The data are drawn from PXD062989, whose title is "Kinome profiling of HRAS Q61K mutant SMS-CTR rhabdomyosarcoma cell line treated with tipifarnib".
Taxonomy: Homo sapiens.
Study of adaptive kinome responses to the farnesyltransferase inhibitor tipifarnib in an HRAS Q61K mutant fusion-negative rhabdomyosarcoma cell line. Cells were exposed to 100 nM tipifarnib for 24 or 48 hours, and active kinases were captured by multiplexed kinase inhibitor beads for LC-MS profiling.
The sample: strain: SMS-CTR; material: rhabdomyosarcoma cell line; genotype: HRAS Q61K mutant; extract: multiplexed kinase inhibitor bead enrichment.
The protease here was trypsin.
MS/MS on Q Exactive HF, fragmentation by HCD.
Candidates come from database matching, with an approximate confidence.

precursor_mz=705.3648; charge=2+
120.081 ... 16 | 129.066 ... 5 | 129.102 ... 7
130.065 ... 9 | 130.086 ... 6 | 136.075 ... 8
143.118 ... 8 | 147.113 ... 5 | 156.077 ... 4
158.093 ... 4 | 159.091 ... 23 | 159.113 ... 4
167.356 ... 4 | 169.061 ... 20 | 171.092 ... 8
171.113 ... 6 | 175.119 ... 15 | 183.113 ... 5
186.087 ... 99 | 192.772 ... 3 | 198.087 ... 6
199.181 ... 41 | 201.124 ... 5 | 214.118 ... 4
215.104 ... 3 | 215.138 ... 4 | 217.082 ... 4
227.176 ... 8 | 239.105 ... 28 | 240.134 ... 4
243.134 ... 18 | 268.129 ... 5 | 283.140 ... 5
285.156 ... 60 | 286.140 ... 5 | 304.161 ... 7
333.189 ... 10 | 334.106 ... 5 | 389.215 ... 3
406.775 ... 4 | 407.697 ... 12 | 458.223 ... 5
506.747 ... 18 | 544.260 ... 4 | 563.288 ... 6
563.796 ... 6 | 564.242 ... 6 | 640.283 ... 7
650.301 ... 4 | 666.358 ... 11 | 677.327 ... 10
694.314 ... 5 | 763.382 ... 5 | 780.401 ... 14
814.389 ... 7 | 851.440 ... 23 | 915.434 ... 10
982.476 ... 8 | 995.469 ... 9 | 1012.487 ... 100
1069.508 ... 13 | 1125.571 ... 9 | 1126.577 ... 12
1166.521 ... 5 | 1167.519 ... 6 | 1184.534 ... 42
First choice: GQVLPTHLMEER (very strong, 99%)
Modified residues: none
Molecular formula: C60H100N18O19S
Share of listed intensity explained: 49%
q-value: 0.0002
Taxon: Homo sapiens
Specificity: one end was not made by the enzyme
Order taken from the database: G1-Q2, M9-E10
Matched peaks: a2 (158.093), b2-NH3 (169.061), y1 (175.119), b2 (186.087), b3-NH3 (268.129), b3 (285.156), y2 (304.161), y6++ (407.697), y7++ (458.223), y8++ (506.747), y9++ (563.288), y4 (564.242), y5 (677.327), y6 (814.389), y7 (915.434), y8-NH3 (995.469), y8 (1012.487), y9 (1125.571), y9 iso1 (1126.577)